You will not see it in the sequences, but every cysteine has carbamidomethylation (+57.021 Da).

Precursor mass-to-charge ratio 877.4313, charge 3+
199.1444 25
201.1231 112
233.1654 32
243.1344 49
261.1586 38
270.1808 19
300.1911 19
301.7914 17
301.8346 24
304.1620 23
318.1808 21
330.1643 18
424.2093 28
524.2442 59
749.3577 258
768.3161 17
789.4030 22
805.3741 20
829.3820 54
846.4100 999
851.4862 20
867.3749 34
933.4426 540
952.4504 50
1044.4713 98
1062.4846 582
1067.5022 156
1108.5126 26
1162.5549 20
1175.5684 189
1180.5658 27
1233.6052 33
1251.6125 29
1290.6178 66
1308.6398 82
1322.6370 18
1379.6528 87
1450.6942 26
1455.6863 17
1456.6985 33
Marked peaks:
  846.41 y7
  1062.48 y9
  933.44 y8
  749.36 y6
  1175.57 y10
  1067.50 b10
  201.12 b2
  1044.47 y9-18
  1379.65 y12
  1308.64 b13
  524.24 y4
  829.38 y7-17
  243.13 IE internal
  261.16 FI internal
  1233.61 b12-18
  233.17 FI-28 internal
  1251.61 b12
  1450.69 y13
  199.14 VV internal
  304.16 y2
  318.18 GFI internal
  300.19 b3
  330.16 IES internal
  1322.64 y11
Candidate sequences:
1. TVVGFN[Deamidated]GLYDLAGFIESPPQGYER | strong
Modified residues: deamidation on N6; Chemical formula: C121H176N28O38; Calculated monoisotopic mass: 2629.2700 Da; Error: +0.8 ppm; Intensity explained: 89%; Cleavages seen: 13 of 23; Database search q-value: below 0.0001; Source protein: Kynurenine formamidase (SMACR_06785, A0A8S8ZPL0); Stretches of unproven order: T1-V2, G4-D10, P19-Q20, G21-Y22, E23-R24

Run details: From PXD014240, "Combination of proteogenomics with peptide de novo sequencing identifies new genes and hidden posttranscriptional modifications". Organism: Sordaria macrospora. Sample details: strain: R19027 (wild type); genotype: wild type; genome: PRJNA391581; material: mycelium; time: 7 days; medium: BMM liquid medium; method: trypsin digestion, pH 8. Enzyme used for proteolysis: trypsin.